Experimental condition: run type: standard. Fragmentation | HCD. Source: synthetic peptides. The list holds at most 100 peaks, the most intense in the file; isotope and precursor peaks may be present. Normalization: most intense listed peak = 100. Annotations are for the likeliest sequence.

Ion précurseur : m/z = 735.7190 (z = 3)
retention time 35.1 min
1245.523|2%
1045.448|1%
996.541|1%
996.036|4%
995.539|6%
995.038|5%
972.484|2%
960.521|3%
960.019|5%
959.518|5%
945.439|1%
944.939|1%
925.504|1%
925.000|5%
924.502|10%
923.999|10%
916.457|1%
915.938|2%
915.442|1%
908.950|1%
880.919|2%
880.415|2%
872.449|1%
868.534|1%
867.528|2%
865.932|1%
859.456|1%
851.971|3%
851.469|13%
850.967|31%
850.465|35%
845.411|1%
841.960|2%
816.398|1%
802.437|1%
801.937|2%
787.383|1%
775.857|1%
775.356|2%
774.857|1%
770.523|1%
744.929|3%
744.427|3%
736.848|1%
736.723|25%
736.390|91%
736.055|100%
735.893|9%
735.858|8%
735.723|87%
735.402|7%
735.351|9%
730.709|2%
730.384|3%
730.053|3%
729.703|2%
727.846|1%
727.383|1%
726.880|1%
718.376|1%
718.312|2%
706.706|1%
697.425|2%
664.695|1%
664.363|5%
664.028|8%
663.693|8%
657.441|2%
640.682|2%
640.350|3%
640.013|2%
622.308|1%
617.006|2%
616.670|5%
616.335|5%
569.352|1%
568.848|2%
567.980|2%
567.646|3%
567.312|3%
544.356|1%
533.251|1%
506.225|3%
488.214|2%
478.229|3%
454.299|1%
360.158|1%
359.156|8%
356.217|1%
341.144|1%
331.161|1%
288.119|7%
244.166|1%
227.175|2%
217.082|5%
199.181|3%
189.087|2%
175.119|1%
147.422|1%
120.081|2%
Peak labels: 175.119 y1, 544.356 y4, 657.441 y5, 770.523 y6, 454.299 y7++, 568.848 y9++, 744.427 y12++, 801.937 y13++, 850.465 y14++, 923.999 y15++, 959.518 y16++, 640.013 y16+++, 995.038 y17++, 663.693 y17+++, 706.706 y18+++, 217.082 b2, 288.119 b3, 359.156 b4, 506.225 b5, 774.857 b14++, 341.144 b4-H2O, 488.214 b5-H2O, 189.087 a2, 331.161 a4, 478.229 a5, 735.723 parent+++, 199.181 internal LI-CO, 227.175 internal LI, 360.158 internal FPD, 120.081 F immonium, 569.352 y9++ 13C, 640.350 y16+++ 13C, 640.682 y16+++ 13C2, 664.028 y17+++ 13C, 664.363 y17+++ 13C2, 664.695 y17+++ 13C3, 736.055 parent+++ 13C, 736.390 parent+++ 13C2, 736.723 parent+++ 13C3, 744.929 y12++ 13C, 775.356 b14++ 13C, 775.857 b14++ 13C2, 802.437 y13++ 13C, 850.967 y14++ 13C, 851.469 y14++ 13C2, 851.971 y14++ 13C3, 924.502 y15++ 13C, 925.000 y15++ 13C2, 925.504 y15++ 13C3, 960.019 y16++ 13C, 960.521 y16++ 13C2, 995.539 y17++ 13C, 996.036 y17++ 13C2, 996.541 y17++ 13C3
Peptide call: SEAAFPDHVDTQHLIKQLR, probability 0.99
Mods: none
Formula: C97H153N29O30
Monoisotopic mass: 2204.1338 Da
Backbone bonds with an ion: 13 of 18
Neutral mass: 2204.135 Da
Order not fixed by the main ion series: H8-D10, T11-Q12, K16-L18